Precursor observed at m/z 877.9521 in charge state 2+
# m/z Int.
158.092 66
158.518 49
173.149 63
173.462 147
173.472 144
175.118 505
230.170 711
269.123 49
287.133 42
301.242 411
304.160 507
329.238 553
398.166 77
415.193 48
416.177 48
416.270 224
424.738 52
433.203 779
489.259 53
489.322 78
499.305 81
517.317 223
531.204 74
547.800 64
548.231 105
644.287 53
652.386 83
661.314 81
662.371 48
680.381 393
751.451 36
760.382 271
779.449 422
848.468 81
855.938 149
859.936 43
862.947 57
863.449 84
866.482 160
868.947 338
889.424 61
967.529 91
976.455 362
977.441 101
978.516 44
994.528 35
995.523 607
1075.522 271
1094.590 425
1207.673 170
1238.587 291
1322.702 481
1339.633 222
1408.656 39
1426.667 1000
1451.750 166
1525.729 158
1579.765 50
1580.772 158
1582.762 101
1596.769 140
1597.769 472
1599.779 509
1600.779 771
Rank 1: (tmt)-VSTYVSEVLDEER
How sure: near certain, 99%
PTMs: a TMT 6/10/11-plex tag on the N-terminus
Chemical formula: C73[13C]4H124N17[15N]O28
Monoisotopic mass: 1753.8937 Da
Error: -2.3 ppm
Intensity explained: 76%
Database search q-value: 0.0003
Protein match: Eukaryotic translation initiation factor 3 subunit F (CTHT_0051990, G0SDJ3)
Position in protein: 236-248
Protein's organism: Chaetomium thermophilum
Neutral mass: 1753.890 Da
Residues whose order the peaks leave open: none
Peak assignments: y1-NH3 158.092, y1 175.118, intact tag 230.170, y2-NH3 287.133, a1 301.242, y2 304.160, b1 329.238, y3-H2O 415.193, y3-NH3 416.177, b2 416.270, y3 433.203, a3 489.322, b3-H2O 499.305, b3 517.317, y4-NH3 531.204, y4 548.231, y5-NH3 644.287, a4 652.386, y5 661.314, b4-H2O 662.371, b4 680.381, a5 751.451, y6 760.382, b5 779.449, b6-H2O 848.468, b6 866.482, precursor-H2O++ 868.947, y7 889.424, a7 967.529, y8 976.455, b7 995.523, y9 1075.522, b8 1094.590, b9 1207.673, y10 1238.587, b10 1322.702, y11 1339.633, y12-H2O 1408.656, y12 1426.667, b11 1451.750, b12 1580.772

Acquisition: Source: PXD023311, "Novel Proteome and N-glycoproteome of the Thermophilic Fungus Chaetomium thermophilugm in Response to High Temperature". Organism: Thermochaetoides thermophila. The sample: strain: CGMCC 3.17990; material: mycelium; medium: CCM medium; time: 3 days growth; temperature: 30, 50 and 55 °C mixed in one TMT set; fraction: 4. Digestion enzyme: trypsin. Spectra were acquired by HCD fragmentation; the instrument was Q Exactive Plus.